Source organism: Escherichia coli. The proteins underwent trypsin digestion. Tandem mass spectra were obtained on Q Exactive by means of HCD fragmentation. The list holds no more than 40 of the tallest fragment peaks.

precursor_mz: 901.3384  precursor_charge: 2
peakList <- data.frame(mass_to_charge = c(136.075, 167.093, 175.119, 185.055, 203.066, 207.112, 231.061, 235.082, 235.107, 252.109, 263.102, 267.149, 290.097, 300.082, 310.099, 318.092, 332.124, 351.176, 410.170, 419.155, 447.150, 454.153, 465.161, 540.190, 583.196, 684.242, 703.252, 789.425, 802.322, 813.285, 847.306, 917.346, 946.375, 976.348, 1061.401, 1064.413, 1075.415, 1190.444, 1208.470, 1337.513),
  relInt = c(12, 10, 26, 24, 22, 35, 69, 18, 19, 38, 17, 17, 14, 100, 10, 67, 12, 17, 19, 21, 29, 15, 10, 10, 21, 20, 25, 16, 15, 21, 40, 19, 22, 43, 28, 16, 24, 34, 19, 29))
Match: DDSFFDVYTEC(+305.07)R 90%
Molecular formula: C75H104N18O30S2
Precursor mass error: +0.8 ppm
Matched intensity: 60%
Bonds covered: 9 of 11
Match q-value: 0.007
Protein: Tryptophanase (tnaA, Q8XB34)
Protein's organism: Escherichia coli
Observed mass: 1800.662 Da
Ions assigned:
136.075: imm Y
175.119: y1
203.066: a2
207.112: int(SF-CO)
231.061: b2
235.107: int(SF)
263.102: int(FD)
290.097: a3
300.082: b3-H2O
318.092: b3
410.170: int(FFD)
447.150: b4-H2O
465.161: b4
583.196: y2
813.285: y4
976.348: y5
1075.415: y6
1190.444: y7
1337.513: y8